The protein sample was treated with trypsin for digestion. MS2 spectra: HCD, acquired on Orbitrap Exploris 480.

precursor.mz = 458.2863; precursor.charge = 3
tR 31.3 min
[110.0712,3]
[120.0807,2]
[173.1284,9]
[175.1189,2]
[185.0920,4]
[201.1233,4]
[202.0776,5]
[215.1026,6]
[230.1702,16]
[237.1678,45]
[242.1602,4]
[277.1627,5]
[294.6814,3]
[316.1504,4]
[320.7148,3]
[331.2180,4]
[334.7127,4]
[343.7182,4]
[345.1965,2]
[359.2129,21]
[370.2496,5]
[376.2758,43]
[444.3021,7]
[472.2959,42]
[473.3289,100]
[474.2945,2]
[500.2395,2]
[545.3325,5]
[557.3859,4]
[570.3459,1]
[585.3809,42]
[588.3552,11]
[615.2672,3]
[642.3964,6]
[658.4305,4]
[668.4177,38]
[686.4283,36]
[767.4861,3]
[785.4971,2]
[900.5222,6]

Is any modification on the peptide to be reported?
Yes. To be listed: a TMT 6/10/11-plex tag on the N-terminus and a TMT 6/10/11-plex tag on K8.

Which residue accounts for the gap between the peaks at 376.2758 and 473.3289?
Taking the difference yields 97.0531, in agreement with proline (P), residue mass 97.0528.

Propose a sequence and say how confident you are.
{"(+229.16)-EILTVDPK(+229.16)": "confident, 99%"}

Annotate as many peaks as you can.
376.28 (y1) | 473.33 (y2) | 237.17 (y2^2) | 588.36 (y3) | 294.68 (y3^2) | 359.21 (b1) | 472.30 (b2) | 585.38 (b3) | 686.43 (b4) | 785.50 (b5) | 900.52 (b6) | 570.35 (y3-H2O) | 668.42 (b4-H2O) | 767.49 (b5-H2O) | 331.22 (a1) | 444.30 (a2) | 557.39 (a3) | 658.43 (a4) | 173.13 (internal TV-CO) | 201.12 (internal TV) | 215.10 (internal VD) | 316.15 (internal TVD) | 230.17 (cleaved tag)

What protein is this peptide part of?
Fumarate hydratase class I (EG352_13945, A0A5R9PQG4, Chryseobacterium indologenes), residues 35 to 42 (not unique: other genes encoding it, 1).

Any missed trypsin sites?
Missed sites: 0.